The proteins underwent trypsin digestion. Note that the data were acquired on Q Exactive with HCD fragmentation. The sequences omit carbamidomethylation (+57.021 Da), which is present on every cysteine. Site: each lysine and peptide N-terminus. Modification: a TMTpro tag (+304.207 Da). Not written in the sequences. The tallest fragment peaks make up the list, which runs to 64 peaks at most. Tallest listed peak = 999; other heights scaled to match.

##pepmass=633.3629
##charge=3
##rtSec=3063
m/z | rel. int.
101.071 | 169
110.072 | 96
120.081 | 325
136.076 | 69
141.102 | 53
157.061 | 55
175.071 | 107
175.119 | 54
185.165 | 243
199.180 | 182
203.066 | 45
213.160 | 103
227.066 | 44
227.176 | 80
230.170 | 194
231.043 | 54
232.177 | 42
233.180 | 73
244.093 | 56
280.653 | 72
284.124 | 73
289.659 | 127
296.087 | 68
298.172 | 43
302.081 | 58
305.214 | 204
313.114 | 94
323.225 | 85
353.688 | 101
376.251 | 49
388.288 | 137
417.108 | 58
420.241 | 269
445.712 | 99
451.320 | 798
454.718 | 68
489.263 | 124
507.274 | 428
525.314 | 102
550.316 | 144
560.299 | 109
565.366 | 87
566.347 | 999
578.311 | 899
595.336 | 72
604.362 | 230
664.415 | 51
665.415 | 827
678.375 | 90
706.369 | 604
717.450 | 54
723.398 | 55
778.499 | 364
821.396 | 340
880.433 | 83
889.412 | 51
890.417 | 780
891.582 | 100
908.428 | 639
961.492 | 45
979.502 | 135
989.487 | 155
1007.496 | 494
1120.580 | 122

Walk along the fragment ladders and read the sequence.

The precursor appears at m/z 633.3629 with charge 3+; its neutral mass is 1897.067 Da.

The y-ion series, read from the C-terminus, with a start of 19.018 (water plus a proton):
y1 451.320: +432.302 = K(+304.21)
y2 566.347: +115.027 = D
y3 665.415: +99.068 = V
y4 778.499: +113.084 = L/I
y5 891.582: +113.083 = L/I
Subtract the last y ion from the whole peptide (MH+): 1006.49 = an unassigned stretch

b series read N-terminus first; origin at a proton (1.007):
b1 420.241: +419.234 = D with the terminal +304.21
b2 507.274: +87.033 = S
b3 578.311: +71.037 = A
b4 706.369: +128.058 = Q
b5 821.396: +115.027 = a mass that would fit D
b6 908.428: +87.032 = S
b7 1007.496: +99.068 = V
b8 1120.580: +113.084 = L/I

Together the steps give DSAQ{115.027}SVLLVDK, with each open stretch written as its mass. L is written for L/I.

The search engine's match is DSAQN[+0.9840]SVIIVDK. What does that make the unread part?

N[+0.9840] weighs 115.027, for the gap of 115.027.
Peptide mass: 1897.065 Da (calculated).

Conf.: 0.99
Peak identities: y1 = 451.320; y2 = 566.347; y3 = 665.415; y4 = 778.499; y5 = 891.582; b1 = 420.241; b2 = 507.274; b3 = 578.311; b4 = 706.369; b5 = 821.396; b6 = 908.428; b7 = 1007.496; b8 = 1120.580; b2-18 = 489.263; b3-18 = 560.299; b6-18 = 890.417; b7-18 = 989.487; a3 = 550.316; a4 = 678.375; a6 = 880.433; a7 = 979.502; int N[+0.9840]S-28 = 175.071; int VI-28 = 185.165; int II-28 = 199.180; int N[+0.9840]S = 203.066; int VI = 213.160; int II = 227.176; int QN[+0.9840] = 244.093; immonium Q = 101.071; tag ion = 305.214